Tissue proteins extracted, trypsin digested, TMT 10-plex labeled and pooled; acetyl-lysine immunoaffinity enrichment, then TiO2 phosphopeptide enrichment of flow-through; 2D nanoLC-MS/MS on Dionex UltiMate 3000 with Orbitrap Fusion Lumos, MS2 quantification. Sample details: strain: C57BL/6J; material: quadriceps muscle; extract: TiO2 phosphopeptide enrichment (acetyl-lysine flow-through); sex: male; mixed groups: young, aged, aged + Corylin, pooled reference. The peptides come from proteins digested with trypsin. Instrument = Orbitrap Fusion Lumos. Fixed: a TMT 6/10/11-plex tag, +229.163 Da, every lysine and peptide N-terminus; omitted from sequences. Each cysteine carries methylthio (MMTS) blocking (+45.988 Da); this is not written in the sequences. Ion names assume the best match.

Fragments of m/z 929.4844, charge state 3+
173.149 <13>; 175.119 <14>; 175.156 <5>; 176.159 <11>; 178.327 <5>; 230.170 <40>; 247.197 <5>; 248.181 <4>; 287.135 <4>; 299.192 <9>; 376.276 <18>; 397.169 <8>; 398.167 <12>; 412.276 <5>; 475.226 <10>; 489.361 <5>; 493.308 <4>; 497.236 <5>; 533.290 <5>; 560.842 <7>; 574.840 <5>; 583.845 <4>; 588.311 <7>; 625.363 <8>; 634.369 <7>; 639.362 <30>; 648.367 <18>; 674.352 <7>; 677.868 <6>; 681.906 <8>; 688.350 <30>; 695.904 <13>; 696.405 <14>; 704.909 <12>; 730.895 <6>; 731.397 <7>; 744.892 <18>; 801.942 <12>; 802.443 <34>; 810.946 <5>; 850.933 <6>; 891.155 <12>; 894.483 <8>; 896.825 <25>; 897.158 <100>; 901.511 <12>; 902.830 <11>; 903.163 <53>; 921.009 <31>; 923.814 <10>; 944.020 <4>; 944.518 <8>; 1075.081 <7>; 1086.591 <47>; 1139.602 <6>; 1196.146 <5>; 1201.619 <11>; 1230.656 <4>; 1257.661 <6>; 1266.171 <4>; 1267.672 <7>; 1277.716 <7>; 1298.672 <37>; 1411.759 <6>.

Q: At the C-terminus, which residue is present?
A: R = arginine.

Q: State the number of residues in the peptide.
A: A total of 20 residues.

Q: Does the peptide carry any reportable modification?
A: Affirmative: phosphorylation on S1.

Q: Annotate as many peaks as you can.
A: 175.119 -> y1 +R | 475.226 -> y4 +GNE | 588.311 -> y5 +I | 802.443 -> y7 +IT | 901.511 -> y8 +V | 1086.591 -> y10 +GQ | 1201.619 -> y11 +D | 1298.672 -> y12 +P | 1411.759 -> y13 +L | 397.169 -> b1 +S[+79.9663] | 688.350 -> b7++ | 744.892 -> b8++ +L | 850.933 -> b10++ +PD | 287.135 -> y2-NH3 | 412.276 -> b2-H3PO4 | 493.308 -> b5-H3PO4++ | 533.290 -> b5-H2O++ | 574.840 -> b6-H3PO4++ | 1277.716 -> b7-H3PO4 | 639.362 -> b7-H3PO4++ | 695.904 -> b8-H3PO4++ | 801.942 -> b10-H3PO4++ | 894.483 -> b12-H3PO4++ | 944.020 -> b13-H3PO4++ | 896.825 -> precursor-H3PO4+++ | 923.814 -> precursor-NH3+++ | 398.167 -> PDGQ internal | 497.236 -> PDGQV internal | 230.170 -> intact tag | 696.405 -> b8-H3PO4++ isotope | 944.518 -> b13-H3PO4++ isotope

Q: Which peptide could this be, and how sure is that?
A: {"S[+79.9663]LEKSYELPDGQVITIGNER": 0.98}